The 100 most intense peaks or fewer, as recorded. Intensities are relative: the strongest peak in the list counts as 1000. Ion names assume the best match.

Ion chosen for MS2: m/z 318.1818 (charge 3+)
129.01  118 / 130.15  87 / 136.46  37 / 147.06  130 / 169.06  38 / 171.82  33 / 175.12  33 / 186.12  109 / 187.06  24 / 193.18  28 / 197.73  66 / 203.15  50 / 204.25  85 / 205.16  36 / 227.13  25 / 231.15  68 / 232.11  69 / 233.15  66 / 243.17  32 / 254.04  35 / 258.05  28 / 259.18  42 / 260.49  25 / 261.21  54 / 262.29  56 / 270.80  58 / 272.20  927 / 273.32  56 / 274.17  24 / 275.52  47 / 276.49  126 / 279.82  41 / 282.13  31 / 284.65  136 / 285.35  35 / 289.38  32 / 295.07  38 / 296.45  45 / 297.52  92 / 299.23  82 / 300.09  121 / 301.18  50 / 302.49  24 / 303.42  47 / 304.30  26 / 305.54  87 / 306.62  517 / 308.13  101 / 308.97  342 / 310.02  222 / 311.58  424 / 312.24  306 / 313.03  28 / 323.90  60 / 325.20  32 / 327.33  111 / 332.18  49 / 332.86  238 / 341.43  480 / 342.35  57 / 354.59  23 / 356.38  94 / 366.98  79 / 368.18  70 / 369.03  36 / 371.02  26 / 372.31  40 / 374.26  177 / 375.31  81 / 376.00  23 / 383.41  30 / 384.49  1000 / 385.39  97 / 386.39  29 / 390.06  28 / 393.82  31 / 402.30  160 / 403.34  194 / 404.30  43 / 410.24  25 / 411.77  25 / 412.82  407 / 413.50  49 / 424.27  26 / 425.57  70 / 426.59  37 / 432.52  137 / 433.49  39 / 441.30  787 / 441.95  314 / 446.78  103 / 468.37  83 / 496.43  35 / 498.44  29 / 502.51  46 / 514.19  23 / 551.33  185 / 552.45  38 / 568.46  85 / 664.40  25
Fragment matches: 175.12 y1 +R; 272.20 y2 +P; 306.62 y5^2+ +PEL; 384.49 y6^2+ +R; 441.30 y7^2+ +N; 186.12 b2 +AN; 568.46 b5 +RPE; 284.65 b5^2+; 341.43 b6^2+ +L; 312.24 prec-18^3+
Possible identities: {"ANRPELPR": "confident, 99%"}
PTMs: none; Theoretical neutral mass: 951.5250 Da; Mass error: -1.5 ppm; Intensity explained: 39%; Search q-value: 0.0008; Measured neutral mass: 951.524 Da; Stretches of unproven order: P4-E5

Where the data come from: The study's record names Bathymodiolus thermophilus and Bathymodiolus azoricus. Recorded for this sample: material: gill tissue. The protease here was trypsin. Low-resolution MS/MS; allow 0.5 m/z on fragment masses.